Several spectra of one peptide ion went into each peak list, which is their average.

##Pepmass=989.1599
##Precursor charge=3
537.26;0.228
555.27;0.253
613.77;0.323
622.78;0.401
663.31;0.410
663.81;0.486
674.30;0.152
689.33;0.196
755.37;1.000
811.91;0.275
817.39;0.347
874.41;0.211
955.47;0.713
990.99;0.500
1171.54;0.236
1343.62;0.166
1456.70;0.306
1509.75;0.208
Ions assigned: y6 = 674.30; y9 +PAL = 955.47; y11 +SE = 1171.54; y14 +PLQ = 1509.75; y14^2+ = 755.37; y15^2+ +I = 811.91; b7 = 689.33; b8 +Q = 817.39; b9 +G = 874.41; b13^2+ = 622.78; b14 +V = 1343.62; b15 +I = 1456.70; b13-H2O^2+ = 613.77; b14-H2O^2+ = 663.31; PLQSE internal = 555.27; b14-H2O^2+ M+1 = 663.81
Peptide call: [Acetyl]-AAAPHQAQGPADSVIPLQSEPALDNNPSK
Estimated probability: 0.90
Formula: C127H201N37O45 | Monoisotopic mass: 2964.4577 Da | Order not shown by the fragments: A1-A7, P10-S13, P16-Q18, S19-E20, P21-L23, D24-K29

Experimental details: The biological material was derived from Zea mays. Fragmentation type: CID.